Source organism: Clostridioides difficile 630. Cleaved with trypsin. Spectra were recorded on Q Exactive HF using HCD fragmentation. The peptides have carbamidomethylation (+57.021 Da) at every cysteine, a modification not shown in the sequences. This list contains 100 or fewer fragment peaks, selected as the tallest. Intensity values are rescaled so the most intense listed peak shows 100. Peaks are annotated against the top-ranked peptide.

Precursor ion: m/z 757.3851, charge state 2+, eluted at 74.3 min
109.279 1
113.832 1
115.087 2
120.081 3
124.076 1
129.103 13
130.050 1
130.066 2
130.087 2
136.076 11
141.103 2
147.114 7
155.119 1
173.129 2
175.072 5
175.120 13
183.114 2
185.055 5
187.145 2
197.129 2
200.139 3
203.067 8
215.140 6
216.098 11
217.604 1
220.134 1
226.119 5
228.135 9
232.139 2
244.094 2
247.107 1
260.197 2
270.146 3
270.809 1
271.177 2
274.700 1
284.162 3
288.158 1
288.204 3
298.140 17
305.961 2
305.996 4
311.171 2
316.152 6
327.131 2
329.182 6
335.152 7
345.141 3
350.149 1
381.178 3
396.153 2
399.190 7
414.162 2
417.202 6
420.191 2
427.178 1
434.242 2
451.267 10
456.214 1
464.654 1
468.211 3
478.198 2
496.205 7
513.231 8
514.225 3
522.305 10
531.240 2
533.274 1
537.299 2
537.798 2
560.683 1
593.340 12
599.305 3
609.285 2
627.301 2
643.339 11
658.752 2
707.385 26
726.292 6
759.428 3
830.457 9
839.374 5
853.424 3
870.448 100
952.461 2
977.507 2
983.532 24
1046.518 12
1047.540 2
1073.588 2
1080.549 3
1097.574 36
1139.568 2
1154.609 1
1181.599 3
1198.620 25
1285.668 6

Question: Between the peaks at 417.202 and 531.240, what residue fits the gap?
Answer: The gap equals 114.038 and corresponds to asparagine (N), which has a residue mass of 114.043.

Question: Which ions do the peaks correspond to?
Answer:
y1 +R: 175.120
y2 +I: 288.204
y3 +Y: 451.267
y4 +A: 522.305
y5 +A: 593.340
y6 +N: 707.385
y7 +Y: 870.448
y8 +I: 983.532
y9 +N: 1097.574
y10 +T: 1198.620
b2 +DS: 203.067
b3 +L: 316.152
b4 +T: 417.202
b5 +N: 531.240
y2-NH3: 271.177
y3-NH3: 434.242
y7-NH3: 853.424
y9-NH3: 1080.549
y10-NH3: 1181.599
b2-H2O: 185.055
b3-H2O: 298.140
b4-H2O: 399.190
b5-H2O: 513.231
b6-NH3: 627.301
a2: 175.072
a3: 288.158
internal LT-CO: 187.145
internal LT-H2O: 197.129
internal NI-CO: 200.139
internal LT: 215.140
internal TN: 216.098
internal NI: 228.135
internal LTN-H2O: 311.171
internal LTN: 329.182
internal YNAA: 420.191
immonium Y: 136.076

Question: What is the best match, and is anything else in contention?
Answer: DSLTNIYNAAYIR 0.99

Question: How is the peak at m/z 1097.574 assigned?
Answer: m/z: 1097.574 | Ion: y9 | Description: the last 9 residues (NIYNAAYIR), charge 1+

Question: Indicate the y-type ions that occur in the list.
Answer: y1, y2, y3, y4, y5, y6, y7, y8, y9 and y10.